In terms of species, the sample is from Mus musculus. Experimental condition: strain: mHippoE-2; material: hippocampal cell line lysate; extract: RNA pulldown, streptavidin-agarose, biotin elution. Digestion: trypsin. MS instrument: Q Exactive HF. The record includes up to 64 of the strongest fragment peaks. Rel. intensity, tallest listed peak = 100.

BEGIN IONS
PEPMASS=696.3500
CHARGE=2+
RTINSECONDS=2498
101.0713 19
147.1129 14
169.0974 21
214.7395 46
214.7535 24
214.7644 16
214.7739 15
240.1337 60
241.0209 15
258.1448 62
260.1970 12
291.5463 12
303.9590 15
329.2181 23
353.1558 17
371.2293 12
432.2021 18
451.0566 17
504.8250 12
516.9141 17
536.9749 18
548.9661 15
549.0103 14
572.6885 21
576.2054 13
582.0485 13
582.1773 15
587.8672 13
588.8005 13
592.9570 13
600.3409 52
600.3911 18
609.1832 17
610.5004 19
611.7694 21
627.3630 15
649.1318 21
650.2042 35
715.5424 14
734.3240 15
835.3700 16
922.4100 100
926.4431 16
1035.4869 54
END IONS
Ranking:
#1 VSAVISTNSTPC[+57.0215]R (prob. 0.99)
Chemical formula: C56H98N18O21S; Calculated mass: 1390.6875 Da; Precursor mass error: -1.4 ppm; Intensity explained: 36%; Bonds covered: 6 of 12; From protein: Rho GTPase-activating protein 31 (Arhgap31, A6X8Z5); Location: 486-498; Species: Mus musculus; Precursor neutral mass: 1390.685 Da
Peak identities: b2-H2O = 169.10, b3-H2O = 240.13, b3 = 258.14, internal SAVI = 371.23, y3 = 432.20, y6 = 734.32, y7 = 835.37, y8 = 922.41, y9 = 1035.49